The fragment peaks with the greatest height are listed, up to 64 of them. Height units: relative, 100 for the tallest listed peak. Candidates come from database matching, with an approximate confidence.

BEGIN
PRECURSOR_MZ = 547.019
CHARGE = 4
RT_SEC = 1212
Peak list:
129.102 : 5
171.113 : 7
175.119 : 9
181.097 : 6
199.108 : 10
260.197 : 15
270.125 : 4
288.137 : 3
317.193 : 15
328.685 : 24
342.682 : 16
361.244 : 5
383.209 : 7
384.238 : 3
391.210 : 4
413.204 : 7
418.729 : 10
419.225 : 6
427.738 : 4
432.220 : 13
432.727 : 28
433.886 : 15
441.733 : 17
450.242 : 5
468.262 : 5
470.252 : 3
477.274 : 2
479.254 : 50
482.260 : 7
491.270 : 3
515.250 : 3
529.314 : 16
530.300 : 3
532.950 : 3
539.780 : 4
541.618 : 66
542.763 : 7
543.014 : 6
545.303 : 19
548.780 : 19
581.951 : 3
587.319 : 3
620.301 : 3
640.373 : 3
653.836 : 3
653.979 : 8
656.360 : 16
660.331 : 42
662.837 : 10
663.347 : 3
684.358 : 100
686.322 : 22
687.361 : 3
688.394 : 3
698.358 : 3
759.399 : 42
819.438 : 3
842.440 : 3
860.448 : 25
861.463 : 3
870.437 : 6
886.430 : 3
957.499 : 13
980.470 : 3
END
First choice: KPTDLSEDERDYYLERR
Assignment confidence: fairly high, 90%
Modified residues: none
Calculated monoisotopic mass: 2184.0447 Da
Share of listed intensity explained: 13%
Backbone bonds with an ion: 8 of 16
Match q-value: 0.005
Source protein: succinate dehydrogenase (Celly_1407, F0RHX0)
Residues: 312-328
Neutral mass: 2184.047 Da
Stretches of unproven order: L5-S6, E7-D8, E9-D11, Y12-R16
Labelled peaks:
m/z 175.12: y1+
m/z 433.89: y9+++
m/z 441.73: y6-NH3++
m/z 450.24: y6++
m/z 515.25: y11+++
m/z 542.76: precursor-NH3++++
m/z 543.01: precursor-NH3++++ 13C
m/z 581.95: y13+++
m/z 620.30: y14+++
m/z 653.98: y15+++
m/z 686.32: y16+++
m/z 886.43: b8+
m/z 980.47: y15++
Likely co-fragmented peptide: GGLRYHPTVDIDAAR, 3+, precursor 547.62. Ions: y3+ 317.19, b4+ 384.24, y6+ 660.33, b6+ 684.36, y8+ 860.45

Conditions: The study's record names Cellulophaga lytica and Pseudosulfitobacter pseudonitzschiae. Sample details: material: cells from agar colonies; medium: RMAR agar (1.2% agar). Digestion protease: trypsin. MS2 spectra: HCD, acquired on Orbitrap Exploris 480.